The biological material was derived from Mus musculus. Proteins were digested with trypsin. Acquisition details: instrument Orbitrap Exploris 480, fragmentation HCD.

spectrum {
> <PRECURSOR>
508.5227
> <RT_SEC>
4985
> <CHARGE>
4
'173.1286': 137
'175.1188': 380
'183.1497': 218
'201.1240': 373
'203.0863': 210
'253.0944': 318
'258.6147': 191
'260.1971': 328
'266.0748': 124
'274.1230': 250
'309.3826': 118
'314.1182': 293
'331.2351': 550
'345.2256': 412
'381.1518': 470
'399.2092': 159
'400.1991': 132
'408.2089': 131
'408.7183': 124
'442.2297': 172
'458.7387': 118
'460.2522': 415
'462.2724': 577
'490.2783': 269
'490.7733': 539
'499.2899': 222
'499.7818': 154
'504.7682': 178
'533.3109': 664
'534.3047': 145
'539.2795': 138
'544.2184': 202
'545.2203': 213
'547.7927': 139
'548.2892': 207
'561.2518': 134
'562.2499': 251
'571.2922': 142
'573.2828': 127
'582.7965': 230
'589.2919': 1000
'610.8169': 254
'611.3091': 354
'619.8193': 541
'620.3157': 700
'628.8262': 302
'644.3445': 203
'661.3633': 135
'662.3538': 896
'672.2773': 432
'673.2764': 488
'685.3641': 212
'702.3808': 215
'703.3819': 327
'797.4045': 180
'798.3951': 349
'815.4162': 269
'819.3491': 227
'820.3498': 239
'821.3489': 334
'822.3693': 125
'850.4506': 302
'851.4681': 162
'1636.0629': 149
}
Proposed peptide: QALHEVHPISSGLEAMALK (90%)
Modified residues: none; Molecular formula: C89H147N25O27S; Calculated mass: 2030.0619 Da; Explained intensity: 40%; Cleavages seen: 8 of 18; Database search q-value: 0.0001; From protein: E3 ubiquitin-protein ligase CBL (Cbl, P22682); Position in protein: 205-223; Taxon: Mus musculus; Measured neutral mass: 2030.062 Da; Stretches of unproven order: Q1-H7, P8-S10, S11-G12, L18-K19
Annotated peaks:
662.3538  y6+
620.3157  b12-NH3++
533.3109  y5+
462.2724  y4+
331.2351  y3+
619.8193  b12-H2O++
460.2522  y9++
798.3951  b7-NH3+
260.1971  y2+
628.8262  b12++
815.4162  b7+
274.1230  int. AMA
685.3641  b13++
548.2892  b10-NH3++
644.3445  y6-H2O+
797.4045  b7-H2O+
504.7682  b9-NH3++
442.2297  int. PISSG
399.2092  b7-H2O++
547.7927  b10-H2O++
408.2089  b7++
Probable second peptide in the scan: DHQYQFLEDAVR/3 at m/z 507.58, with y1+ 175.1188, b2+ 253.0944, y3+ 345.2256, b3+ 381.1518, b4+ 544.2184, y5+ 589.2919, b5+ 672.2773, y6+ 702.3808